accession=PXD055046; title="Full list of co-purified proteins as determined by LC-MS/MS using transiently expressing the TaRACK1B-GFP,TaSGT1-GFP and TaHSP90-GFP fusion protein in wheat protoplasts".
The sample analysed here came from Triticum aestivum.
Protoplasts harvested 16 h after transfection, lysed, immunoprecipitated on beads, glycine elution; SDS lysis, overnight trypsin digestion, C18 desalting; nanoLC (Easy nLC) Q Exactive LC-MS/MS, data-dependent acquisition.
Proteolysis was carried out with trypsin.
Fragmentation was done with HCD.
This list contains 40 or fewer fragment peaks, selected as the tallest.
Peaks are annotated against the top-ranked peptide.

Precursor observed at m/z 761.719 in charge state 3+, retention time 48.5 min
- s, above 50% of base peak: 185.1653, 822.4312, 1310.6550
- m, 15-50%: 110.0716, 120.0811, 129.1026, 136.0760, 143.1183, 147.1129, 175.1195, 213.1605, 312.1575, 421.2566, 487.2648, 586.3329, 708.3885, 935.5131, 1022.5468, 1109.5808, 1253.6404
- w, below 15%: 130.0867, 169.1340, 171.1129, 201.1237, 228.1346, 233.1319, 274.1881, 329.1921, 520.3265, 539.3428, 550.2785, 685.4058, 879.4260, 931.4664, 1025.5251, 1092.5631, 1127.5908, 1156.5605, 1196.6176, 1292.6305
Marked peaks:
  175.1195 y1 +R
  329.1921 y3 +PG
  487.2648 y5 +GT
  586.3329 y6 +V
  685.4058 y7 +V
  931.4664 y9 +DM
  1127.5908 y11 +PV
  1025.5251 b9
  1156.5605 b10 +M
  1253.6404 b11 +P
  1109.5808 y11-H2O
Possible sequences:
1. LKPQEDSLNMPVDMVVGTPGR: 0.90
Mods: none
Molecular formula: C97H163N27O32S2
Cleavages seen: 9 of 20
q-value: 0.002